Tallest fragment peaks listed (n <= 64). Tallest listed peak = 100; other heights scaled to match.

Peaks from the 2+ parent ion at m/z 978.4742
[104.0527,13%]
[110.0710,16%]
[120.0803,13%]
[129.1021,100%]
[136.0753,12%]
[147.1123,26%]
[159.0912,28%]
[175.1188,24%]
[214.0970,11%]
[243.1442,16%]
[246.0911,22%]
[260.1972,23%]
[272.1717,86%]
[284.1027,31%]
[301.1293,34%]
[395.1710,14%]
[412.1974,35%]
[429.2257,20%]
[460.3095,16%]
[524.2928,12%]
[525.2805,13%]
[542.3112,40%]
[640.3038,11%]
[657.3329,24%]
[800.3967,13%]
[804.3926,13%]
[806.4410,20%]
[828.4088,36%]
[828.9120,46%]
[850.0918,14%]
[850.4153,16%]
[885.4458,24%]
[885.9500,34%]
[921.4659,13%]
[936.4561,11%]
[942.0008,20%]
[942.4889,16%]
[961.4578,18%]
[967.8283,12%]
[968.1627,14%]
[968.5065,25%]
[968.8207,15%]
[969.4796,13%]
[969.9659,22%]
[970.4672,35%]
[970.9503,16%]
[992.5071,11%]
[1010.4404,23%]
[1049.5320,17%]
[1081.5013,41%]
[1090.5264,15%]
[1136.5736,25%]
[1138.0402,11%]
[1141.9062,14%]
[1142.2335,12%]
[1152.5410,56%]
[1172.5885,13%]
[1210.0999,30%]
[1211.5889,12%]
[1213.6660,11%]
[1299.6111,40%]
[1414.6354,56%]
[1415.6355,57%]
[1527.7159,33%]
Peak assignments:
  147.11 y1
  260.20 y2
  460.31 y4
  806.44 y7
  921.47 y8
  1081.50 y10
  1152.54 y11
  1299.61 y12
  1414.64 y13
  1527.72 y14
  828.41 y15^2
  885.45 y16^2
  301.13 b2
  429.23 b3
  542.31 b4
  657.33 b5
  804.39 b6
  129.10 y1-18
  961.46 y9-17
  284.10 b2-17
  412.20 b3-17
  524.29 b4-18
  525.28 b4-17
  640.30 b5-17
  969.48 p-18^2
  969.97 p-17^2
  243.14 int. NK
  246.09 int. MN
  104.05 immonium M
  120.08 immonium F
  159.09 immonium W
  828.91 y15^2 isotope
  885.95 y16^2 isotope
  970.47 p-17^2 isotope
  1415.64 y13 isotope
Peptide call: WNKLDFACGDMNTSIIK
Certainty: 99%
Modified residues: none
Calculated monoisotopic mass: 1954.9281 Da
Precursor error: +2.9 ppm
Backbone bonds with an ion: 12 of 16
Protein: Glycosyl hydrolase family 109 protein 1 (Amuc_0017, B2UL75)
Protein positions: 312-328
Species: Akkermansia muciniphila
Order not fixed by the main ion series: C8-G9, M11-T13, S14-I15

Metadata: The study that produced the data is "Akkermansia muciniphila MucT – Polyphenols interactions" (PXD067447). Organism of origin: Akkermansia muciniphila ATCC BAA-835. Recorded for this sample: strain: MucT (ATCC BAA-835); material: cells; medium: basal medium; treatment: vehicle control; time: 12 h. The proteins had been digested by trypsin. Which instrument and fragmentation? Orbitrap Exploris 480 and HCD.